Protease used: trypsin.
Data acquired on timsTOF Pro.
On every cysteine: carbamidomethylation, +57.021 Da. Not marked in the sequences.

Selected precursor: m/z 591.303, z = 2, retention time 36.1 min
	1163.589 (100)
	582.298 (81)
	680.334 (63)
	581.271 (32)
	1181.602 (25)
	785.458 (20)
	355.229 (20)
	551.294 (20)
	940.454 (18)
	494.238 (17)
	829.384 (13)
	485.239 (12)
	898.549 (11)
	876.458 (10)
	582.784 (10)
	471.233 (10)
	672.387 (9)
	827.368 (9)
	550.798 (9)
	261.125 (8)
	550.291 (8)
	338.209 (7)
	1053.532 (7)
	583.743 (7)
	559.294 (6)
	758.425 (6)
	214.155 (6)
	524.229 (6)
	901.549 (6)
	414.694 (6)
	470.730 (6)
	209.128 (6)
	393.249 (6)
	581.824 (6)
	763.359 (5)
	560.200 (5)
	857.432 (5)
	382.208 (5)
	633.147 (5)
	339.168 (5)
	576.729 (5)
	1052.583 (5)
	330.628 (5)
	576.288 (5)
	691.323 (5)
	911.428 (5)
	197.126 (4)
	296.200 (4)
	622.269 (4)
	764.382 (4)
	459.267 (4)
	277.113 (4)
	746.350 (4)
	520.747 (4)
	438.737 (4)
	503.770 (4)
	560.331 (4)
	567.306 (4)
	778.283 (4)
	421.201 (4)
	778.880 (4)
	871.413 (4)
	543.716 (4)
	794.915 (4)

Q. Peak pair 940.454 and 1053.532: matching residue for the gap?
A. The match is leucine or isoleucine (L/I): gap 113.078, residue mass 113.084.

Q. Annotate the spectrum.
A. 494.24 = y4, 581.27 = y5, 680.33 = y6, 827.37 = y7, 940.45 = y8, 470.73 = y8++, 1053.53 = y9, 355.23 = b3, 876.46 = y8-CH4SO, 338.21 = b3-NH3, 485.24 = b4-NH3, 214.16 = a2, 582.30 = precursor-H2O++, 582.78 = precursor-NH3++, 1181.60 = precursor, 261.13 = LM[+15.9949] internal

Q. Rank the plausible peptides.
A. QLLM[+15.9949]VSGFDR
Confidence: 99%

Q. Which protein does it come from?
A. Aspartate--tRNA(Asp/Asn) ligase (aspS, Q9A734), residues 203 to 212.

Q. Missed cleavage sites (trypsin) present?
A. Zero missed sites.

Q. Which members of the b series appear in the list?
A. b3.

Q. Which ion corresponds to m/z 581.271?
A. The ion observed at m/z 581.271 is y5. It represents the last 5 residues (SGFDR), charge 1+.